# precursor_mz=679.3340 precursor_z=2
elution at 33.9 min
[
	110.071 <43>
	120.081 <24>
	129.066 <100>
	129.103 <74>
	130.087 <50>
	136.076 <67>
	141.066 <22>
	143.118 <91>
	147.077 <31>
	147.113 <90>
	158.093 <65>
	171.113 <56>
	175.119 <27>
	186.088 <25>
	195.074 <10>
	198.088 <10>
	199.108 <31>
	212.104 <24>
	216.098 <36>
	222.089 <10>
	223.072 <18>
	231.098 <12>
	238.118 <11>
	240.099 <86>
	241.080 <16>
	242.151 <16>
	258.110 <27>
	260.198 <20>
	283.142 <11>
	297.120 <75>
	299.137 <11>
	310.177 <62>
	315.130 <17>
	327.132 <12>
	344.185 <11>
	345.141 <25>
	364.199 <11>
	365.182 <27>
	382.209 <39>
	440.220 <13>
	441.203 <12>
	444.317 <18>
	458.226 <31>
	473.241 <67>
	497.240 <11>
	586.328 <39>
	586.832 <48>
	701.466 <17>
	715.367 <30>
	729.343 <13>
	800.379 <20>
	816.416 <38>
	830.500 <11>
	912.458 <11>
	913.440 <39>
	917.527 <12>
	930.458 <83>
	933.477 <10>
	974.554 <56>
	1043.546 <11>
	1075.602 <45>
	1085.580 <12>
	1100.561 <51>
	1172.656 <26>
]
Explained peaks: 129.103 y1-H2O | 130.087 y1-NH3 | 136.076 immonium Y | 143.118 GI-CO internal | 147.113 y1 | 158.093 QG-CO internal | 171.113 GI internal | 186.088 QG internal | 198.088 NT-H2O internal | 216.098 NT internal | 231.098 TE internal | 240.099 b2-H2O | 241.080 b2-NH3 | 258.110 b2 | 297.120 b3-H2O | 310.177 y2 | 315.130 b3 | 327.132 NTE-H2O internal | 344.185 TEL internal | 345.141 NTE internal | 440.220 LYY internal | 458.226 INTE internal | 473.241 y3 | 586.328 y4 | 715.367 y5 | 816.416 y6 | 913.440 y7-NH3 | 930.458 y7 | 1043.546 y8 | 1100.561 y9
Best hit: EQGINTELYYK
Match confidence: 99%
PTMs: none
Chemical formula: C61H92N14O21
Theoretical neutral mass: 1356.6561 Da
Error: -2.0 ppm
Order not fixed by the main ion series: E1-Q2

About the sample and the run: Enzyme used for proteolysis: trypsin. The technique used to fragment the peptides was HCD.